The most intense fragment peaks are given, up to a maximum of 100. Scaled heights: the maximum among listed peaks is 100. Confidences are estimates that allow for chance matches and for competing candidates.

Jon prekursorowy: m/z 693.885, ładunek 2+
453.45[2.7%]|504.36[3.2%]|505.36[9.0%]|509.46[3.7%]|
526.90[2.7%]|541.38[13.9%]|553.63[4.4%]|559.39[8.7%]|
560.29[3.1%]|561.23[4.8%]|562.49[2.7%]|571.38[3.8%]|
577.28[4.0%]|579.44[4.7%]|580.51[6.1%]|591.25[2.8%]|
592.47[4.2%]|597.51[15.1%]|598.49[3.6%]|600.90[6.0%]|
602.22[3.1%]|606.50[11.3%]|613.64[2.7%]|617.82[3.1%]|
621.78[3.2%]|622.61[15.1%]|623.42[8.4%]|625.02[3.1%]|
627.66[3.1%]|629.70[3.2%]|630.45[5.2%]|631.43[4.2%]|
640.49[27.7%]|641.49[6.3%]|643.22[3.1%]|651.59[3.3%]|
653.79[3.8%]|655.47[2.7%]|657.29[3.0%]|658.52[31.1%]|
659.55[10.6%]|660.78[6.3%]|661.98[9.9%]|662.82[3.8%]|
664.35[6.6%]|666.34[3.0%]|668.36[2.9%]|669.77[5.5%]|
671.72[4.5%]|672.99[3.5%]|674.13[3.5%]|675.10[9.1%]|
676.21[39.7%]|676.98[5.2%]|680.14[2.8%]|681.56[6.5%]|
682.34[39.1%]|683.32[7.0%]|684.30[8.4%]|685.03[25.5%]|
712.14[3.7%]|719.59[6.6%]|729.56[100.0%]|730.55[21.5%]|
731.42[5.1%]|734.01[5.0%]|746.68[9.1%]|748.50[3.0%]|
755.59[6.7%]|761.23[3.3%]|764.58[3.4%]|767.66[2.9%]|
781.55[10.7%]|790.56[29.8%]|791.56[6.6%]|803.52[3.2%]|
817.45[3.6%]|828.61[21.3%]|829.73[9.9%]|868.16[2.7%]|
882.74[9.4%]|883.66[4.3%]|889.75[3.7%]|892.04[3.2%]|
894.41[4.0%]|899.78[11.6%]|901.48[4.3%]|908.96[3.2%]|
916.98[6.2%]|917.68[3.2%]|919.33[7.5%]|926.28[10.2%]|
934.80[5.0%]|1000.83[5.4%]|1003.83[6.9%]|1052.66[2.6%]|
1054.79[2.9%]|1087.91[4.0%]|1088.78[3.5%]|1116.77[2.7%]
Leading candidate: VSLSTAVPGAVNSGK, confident
Mods: none
Molecular formula: C59H103N17O21
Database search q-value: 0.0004
Order not fixed by the main ion series: V1-A6, G9-A10, V11-K15
Labelled peaks: 504.36 -> y5+; 729.56 -> y8+; 828.61 -> y9+; 559.39 -> b6+; 658.52 -> b7+; 755.59 -> b8+; 541.38 -> b6-H2O+; 640.49 -> b7-H2O+; 685.03 -> p-H2O++; 560.29 -> b6+ isotope; 641.49 -> b7-H2O+ isotope; 659.55 -> b7+ isotope; 730.55 -> y8+ isotope; 829.73 -> y9+ isotope

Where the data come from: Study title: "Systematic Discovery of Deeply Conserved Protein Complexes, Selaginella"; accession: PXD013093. Biological source: Selaginella moellendorffii. Sample details: run type: fraction series; material: green tissue; extract: native protein extract, size exclusion chromatography; fraction: SEC fraction 03. enzyme=trypsin. What were the spectra measured on? Orbitrap Fusion Lumos. Fragment masses are of low resolution, good to about 0.5 m/z.